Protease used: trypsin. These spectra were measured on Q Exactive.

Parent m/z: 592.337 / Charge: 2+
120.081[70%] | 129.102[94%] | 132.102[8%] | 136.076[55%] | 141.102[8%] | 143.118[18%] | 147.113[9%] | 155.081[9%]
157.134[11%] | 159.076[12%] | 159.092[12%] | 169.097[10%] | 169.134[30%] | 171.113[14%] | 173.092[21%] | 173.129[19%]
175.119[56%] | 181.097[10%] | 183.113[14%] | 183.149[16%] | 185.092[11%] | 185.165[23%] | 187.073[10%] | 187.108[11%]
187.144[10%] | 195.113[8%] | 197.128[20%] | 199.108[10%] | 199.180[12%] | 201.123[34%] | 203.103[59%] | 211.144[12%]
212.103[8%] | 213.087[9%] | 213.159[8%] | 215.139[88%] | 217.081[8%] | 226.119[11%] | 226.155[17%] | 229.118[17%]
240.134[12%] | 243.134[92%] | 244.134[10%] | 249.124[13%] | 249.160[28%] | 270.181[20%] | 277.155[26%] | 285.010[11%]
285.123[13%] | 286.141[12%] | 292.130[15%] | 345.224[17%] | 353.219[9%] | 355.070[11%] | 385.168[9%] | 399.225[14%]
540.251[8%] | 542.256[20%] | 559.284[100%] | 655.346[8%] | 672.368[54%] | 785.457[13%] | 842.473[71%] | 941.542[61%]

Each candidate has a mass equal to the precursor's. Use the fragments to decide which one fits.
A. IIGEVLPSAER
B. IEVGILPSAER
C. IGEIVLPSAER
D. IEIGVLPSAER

The peptide is IEVGILPSAER (B).

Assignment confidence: secure
Fragment annotation: y1 (175.119) | a2 (215.139) | b2 (243.134) | internal-VGI (270.181) | internal-EVG (286.141) | b4 (399.225) | y5-NH3 (542.256) | y5 (559.284) | y6-NH3 (655.346) | y6 (672.368) | y7 (785.457) | y8 (842.473) | y9 (941.542)